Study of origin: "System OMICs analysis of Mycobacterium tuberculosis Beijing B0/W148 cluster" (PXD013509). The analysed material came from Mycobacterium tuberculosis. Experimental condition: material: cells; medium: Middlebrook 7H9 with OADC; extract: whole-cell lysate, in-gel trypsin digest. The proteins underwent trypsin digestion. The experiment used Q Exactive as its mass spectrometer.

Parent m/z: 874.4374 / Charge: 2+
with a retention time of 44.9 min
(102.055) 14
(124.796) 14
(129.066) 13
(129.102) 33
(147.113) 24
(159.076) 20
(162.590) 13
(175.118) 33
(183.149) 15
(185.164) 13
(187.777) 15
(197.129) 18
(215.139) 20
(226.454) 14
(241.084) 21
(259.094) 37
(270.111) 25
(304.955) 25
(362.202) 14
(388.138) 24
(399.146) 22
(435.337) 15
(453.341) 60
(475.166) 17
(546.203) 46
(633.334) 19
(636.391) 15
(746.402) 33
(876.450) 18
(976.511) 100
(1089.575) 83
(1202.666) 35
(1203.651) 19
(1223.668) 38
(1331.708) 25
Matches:
1) ASEEEILTEIRDSQK [99%]
Modifications: none; Elemental formula: C72H122N20O30; Mass error: -1.9 ppm; Source protein: ATP synthase subunit alpha (atpA, P9WPU7); Location: 477-491; Organism: Mycobacterium tuberculosis
Peak annotations: 976.511: y8, 1089.575: y9, 546.203: b5, 259.094: int. EE, 1202.666: y10, 129.102: y1-H2O, 746.402: y6, 1331.708: y11, 270.111: b3-H2O, 147.113: y1, 399.146: b4-H2O, 215.139: int. LT, 159.076: b2, 633.334: y5, 197.129: int. LT-H2O, 475.166: int. SEEE, 362.202: y3, 102.055: immonium E